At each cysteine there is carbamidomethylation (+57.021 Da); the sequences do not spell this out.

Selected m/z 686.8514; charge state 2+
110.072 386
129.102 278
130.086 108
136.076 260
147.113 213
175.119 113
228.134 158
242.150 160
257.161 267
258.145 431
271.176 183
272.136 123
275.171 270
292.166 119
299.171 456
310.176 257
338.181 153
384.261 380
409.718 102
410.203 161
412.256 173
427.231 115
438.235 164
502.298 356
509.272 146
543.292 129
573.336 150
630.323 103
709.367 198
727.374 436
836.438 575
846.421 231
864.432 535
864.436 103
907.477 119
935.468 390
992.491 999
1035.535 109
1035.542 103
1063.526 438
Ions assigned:
* 110.072 = H immonium
* 129.102 = y1-H2O
* 130.086 = y1-NH3
* 136.076 = Y immonium
* 147.113 = y1
* 272.136 = b2
* 292.166 = y2-H2O
* 310.176 = y2
* 438.235 = y4
* 509.272 = y5
* 543.292 = b5
* 709.367 = b7-H2O
* 727.374 = b7
* 836.438 = a8
* 846.421 = b8-H2O
* 864.432 = b8
* 907.477 = a9
* 935.468 = b9
* 992.491 = b10
* 1035.535 = a11
* 1063.526 = b11
Peptide: RDLTGPSHAGAYK (almost certain)
Formula: C59H93N19O19
Error: -0.9 ppm
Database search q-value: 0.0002
From protein: D-glutamate cyclase, mitochondrial (Dglucy, Q8BH86)
Organism: Mus musculus

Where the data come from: The sample was obtained from Mus musculus. Experimental condition: material: small intestine-derived extracellular vesicles; treatment: high-fat diet; extract: ultracentrifugation and sucrose cushion EV pellet. Cleavage enzyme: trypsin. Mass spectrometer: Q Exactive HF.